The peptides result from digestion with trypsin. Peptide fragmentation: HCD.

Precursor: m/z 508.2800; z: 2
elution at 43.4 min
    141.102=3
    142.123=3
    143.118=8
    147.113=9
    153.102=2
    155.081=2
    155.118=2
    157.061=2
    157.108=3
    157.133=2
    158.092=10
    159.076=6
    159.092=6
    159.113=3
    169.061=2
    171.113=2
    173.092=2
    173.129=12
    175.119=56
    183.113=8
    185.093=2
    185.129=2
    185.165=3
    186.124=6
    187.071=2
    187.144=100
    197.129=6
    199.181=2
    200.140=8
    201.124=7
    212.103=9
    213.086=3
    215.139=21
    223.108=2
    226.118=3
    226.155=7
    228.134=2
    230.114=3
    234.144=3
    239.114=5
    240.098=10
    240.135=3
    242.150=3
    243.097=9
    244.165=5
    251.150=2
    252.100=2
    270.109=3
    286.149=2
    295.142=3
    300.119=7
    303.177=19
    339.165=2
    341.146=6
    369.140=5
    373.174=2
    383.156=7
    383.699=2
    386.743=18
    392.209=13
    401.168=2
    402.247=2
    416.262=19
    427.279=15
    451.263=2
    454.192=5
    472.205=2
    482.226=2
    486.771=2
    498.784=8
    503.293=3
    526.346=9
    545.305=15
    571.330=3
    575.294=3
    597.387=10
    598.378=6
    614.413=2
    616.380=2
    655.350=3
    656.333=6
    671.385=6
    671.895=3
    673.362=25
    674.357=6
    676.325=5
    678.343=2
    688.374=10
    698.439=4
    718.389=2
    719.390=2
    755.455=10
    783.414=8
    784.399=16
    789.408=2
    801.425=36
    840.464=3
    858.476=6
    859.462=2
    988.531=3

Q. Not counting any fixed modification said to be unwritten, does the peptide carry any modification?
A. Nope.

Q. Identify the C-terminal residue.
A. Arginine (R)

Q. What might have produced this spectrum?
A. TLQQELGAR
Est. probability: 99%

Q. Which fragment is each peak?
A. {"y1+": 175.119, "y3+": 303.177, "y4+": 416.262, "y5+": 545.305, "y6+": 673.362, "y7+": 801.425, "b2+": 215.139, "y1-H2O+": 157.108, "y1-NH3+": 158.092, "y3-NH3+": 286.149, "y6-H2O+": 655.350, "y6-NH3+": 656.333, "y7-H2O+": 783.414, "y7-NH3+": 784.399, "y7-H2O++": 392.209, "b2-H2O+": 197.129, "a2+": 187.144, "int. LG-CO": 143.118, "int. LG": 171.113, "int. LQ": 242.150}